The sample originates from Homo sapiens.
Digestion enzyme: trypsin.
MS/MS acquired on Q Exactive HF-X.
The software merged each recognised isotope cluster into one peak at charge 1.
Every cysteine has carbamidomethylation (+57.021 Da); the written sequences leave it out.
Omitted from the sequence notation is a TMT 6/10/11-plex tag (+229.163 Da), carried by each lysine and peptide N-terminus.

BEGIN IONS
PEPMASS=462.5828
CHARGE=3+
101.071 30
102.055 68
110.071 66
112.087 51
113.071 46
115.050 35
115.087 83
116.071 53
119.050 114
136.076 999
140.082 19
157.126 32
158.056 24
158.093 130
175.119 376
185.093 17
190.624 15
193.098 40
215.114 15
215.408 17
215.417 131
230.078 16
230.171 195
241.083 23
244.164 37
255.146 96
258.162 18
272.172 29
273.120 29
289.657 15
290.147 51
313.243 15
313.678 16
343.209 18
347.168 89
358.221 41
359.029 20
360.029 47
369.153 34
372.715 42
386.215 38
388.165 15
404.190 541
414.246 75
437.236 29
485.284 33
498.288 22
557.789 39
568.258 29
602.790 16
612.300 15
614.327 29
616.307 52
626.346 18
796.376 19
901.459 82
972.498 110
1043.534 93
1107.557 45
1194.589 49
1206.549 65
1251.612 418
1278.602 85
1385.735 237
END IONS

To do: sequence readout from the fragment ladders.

Precursor record: m/z 462.5828 | charge 3+ | neutral mass 1384.727 Da.

From the C-terminus, the y series, with water plus one proton (19.018) as its origin:
y1 175.119: +156.101 = R
y2 272.172: +97.053 = P
y3 343.209: +71.037 = A
y4 414.246: +71.037 = A
y5 485.284: +71.038 = A
y6 614.327: +129.043 = E
Taking the last y ion from MH+ leaves 771.41 = an open gap

The b ions, taken from the N-terminus, build up from a proton (1.007):
b ion 901.459: +900.452 = an open gap
b ion 972.498: +71.039 = A
b ion 1043.534: +71.036 = A
Difference between MH+ less water and the last b ion: 324.19 = an open gap

What the steps support is {771.41}EAAAPR; they leave the rest open.

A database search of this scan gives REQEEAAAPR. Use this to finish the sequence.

The gap of 771.41 is (+229.16)-REQE, calculated 771.408.
Calculated mass 1384.726 Da; observed 1384.727 Da.

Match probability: 0.99
Ions assigned: y1 (175.119), precursor (1385.735), tag ion (230.171), y1-NH3 (158.093), b6 (972.498), y2-NH3 (255.146), b7 (1043.534), b5 (901.459), y4 (414.246), immonium E (102.055), immonium R-NH3 (112.087), b9-NH3 (1194.589), b8++ (557.789), y5 (485.284), immonium Q (101.071), y2 (272.172), y6 (614.327), b2-NH3 (498.288), b3-NH3 (626.346), y3 (343.209), b2++ (258.162), b3-NH3++ (313.678)